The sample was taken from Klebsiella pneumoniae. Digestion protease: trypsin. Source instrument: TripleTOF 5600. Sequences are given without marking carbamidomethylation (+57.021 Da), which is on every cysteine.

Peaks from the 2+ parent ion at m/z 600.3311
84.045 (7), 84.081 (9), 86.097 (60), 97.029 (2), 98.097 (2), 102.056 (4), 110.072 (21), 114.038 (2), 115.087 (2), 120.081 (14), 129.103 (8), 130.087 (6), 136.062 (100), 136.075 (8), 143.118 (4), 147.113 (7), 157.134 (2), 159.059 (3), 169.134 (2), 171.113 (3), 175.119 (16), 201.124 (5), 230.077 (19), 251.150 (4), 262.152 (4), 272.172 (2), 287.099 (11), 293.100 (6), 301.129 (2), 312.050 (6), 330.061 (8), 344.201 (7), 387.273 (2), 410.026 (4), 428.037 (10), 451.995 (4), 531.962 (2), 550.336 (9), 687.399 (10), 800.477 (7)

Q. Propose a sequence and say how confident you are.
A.
#1 NDGILHYVIR: very strong

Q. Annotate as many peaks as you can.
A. immonium L/I (86.10) | immonium H (110.07) | immonium Y (136.08) | GI-CO internal (143.12) | GI internal (171.11) | y1 (175.12) | b2 (230.08) | LH internal (251.15) | b3 (287.10) | HY internal (301.13) | y5^2 (344.20) | y3 (387.27) | y4 (550.34) | y5 (687.40) | y6 (800.48)

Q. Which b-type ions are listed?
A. b2 and b3.

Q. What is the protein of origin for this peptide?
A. Aconitate hydratase (acnA, A0A486SD56), residues 880 to 889 (shared; other genes: 4).